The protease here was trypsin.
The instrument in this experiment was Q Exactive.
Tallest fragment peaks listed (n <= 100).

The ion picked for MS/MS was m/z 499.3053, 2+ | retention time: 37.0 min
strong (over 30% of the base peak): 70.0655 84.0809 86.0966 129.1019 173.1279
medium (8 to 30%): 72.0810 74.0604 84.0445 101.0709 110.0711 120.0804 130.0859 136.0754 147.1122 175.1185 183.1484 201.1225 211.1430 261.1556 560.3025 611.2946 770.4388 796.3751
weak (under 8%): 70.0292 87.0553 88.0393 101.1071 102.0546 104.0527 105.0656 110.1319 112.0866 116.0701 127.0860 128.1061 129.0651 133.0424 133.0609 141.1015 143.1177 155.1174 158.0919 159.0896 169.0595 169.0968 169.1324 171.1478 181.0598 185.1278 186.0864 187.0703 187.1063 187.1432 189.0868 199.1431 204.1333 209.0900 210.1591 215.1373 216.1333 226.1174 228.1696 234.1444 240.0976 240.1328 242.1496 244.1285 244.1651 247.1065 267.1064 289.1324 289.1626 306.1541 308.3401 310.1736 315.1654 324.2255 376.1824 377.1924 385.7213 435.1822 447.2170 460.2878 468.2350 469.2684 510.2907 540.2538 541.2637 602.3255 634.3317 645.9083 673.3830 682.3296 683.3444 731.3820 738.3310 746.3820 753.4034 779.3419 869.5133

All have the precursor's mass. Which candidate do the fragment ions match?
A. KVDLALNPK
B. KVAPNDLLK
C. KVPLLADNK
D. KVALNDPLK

Option: C; peptide: KVPLLADNK.

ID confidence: confident, 99%
Fragment ions: y1-H2O+ = 129.10, imm K-NH3 = 84.08, imm L/I = 86.10, imm P = 70.07, y7+ = 770.44, imm V = 72.08, y1+ = 147.11, y1-NH3+ = 130.09, b2-NH3+ = 211.14, y5+ = 560.30, y2+ = 261.16, y4+ = 447.22, int(PLLAD) = 510.29, y7++ = 385.72, imm N = 87.06, a1+ = 101.11, y6+ = 673.38, int(PLL) = 324.23, imm D = 88.04, y3+ = 376.18, b2+ = 228.17, y7-NH3+ = 753.40, y8+ = 869.51, b2-H2O+ = 210.16, y2-NH3+ = 244.13